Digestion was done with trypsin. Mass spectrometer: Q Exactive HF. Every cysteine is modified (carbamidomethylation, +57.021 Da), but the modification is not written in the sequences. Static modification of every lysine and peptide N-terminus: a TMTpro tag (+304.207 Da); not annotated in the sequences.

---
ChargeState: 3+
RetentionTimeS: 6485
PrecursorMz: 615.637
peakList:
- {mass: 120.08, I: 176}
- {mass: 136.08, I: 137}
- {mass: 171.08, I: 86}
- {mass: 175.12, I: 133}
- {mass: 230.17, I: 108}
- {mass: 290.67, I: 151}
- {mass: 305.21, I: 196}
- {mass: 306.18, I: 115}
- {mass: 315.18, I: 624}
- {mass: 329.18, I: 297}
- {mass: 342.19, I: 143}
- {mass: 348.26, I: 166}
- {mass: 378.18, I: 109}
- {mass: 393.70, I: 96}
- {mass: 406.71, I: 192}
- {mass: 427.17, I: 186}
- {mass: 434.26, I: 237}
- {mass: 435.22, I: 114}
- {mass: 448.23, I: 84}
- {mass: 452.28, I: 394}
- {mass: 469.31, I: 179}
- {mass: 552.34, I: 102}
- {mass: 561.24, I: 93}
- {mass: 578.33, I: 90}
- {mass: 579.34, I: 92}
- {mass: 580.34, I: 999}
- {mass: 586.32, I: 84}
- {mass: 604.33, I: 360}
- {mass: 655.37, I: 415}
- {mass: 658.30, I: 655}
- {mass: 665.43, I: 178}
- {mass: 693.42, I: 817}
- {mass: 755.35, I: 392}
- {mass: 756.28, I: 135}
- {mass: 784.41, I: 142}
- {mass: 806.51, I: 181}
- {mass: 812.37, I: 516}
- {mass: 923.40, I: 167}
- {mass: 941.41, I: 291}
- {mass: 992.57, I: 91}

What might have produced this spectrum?
FQLLEGPPES[Phospho]MGR
P(correct): 99%
Lower-ranked matches: none close

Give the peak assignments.
120.08 F immonium, 175.12 y1, 305.21 intact tag, 378.18 y7-H3PO4 2+, 427.17 y7 2+, 452.28 b1, 552.34 a2, 561.24 y5-H3PO4, 580.34 b2, 658.30 y6-H3PO4, 665.43 a3, 693.42 b3, 755.35 y7-H3PO4, 756.28 y6, 806.51 b4, 812.37 y8-H3PO4, 941.41 y9-H3PO4, 992.57 b6